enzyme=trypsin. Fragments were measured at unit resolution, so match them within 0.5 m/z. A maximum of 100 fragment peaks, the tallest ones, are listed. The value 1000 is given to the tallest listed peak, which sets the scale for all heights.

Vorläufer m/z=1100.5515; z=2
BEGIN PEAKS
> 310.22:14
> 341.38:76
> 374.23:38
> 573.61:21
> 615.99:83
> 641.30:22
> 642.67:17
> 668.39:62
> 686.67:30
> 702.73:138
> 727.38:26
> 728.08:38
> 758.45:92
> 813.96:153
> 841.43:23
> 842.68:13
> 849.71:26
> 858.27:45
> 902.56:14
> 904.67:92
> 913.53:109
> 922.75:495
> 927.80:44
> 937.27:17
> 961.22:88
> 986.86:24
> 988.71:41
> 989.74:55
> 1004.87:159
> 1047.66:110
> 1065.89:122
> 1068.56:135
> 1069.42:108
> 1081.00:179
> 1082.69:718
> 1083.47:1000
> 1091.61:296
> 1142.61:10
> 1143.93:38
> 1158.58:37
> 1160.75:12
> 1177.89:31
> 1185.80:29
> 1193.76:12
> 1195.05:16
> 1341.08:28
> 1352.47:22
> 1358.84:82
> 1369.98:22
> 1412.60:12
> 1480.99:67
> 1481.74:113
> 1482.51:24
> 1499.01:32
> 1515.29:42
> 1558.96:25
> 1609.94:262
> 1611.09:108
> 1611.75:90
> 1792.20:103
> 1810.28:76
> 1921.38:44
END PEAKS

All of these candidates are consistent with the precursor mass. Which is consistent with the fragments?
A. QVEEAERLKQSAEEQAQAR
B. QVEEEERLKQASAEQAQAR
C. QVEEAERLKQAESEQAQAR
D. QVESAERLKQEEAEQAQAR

A: QVEEAERLKQSAEEQAQAR. b and y ions with a match: 17 for A, 10 for B, 15 for C and 9 for D.

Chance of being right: 0.99
Labelled peaks:
374.23  y3 +QAR
573.61  y5 +QA
702.73  y6 +E
902.56  y8 +AE
989.74  y9 +S
1358.84  y12 +LKQ
858.27  y15²⁺ +AER
922.75  y16²⁺ +E
1083.47  b9
1369.98  b12 +QSA
1499.01  b13 +E
913.53  y16-H2O²⁺
668.39  b6-H2O
1193.76  b10-H2O
1480.99  b13-H2O
1481.74  b13-NH3
1609.94  b14-H2O
1091.61  precursor-H2O²⁺
1611.09  b14-H2O M+1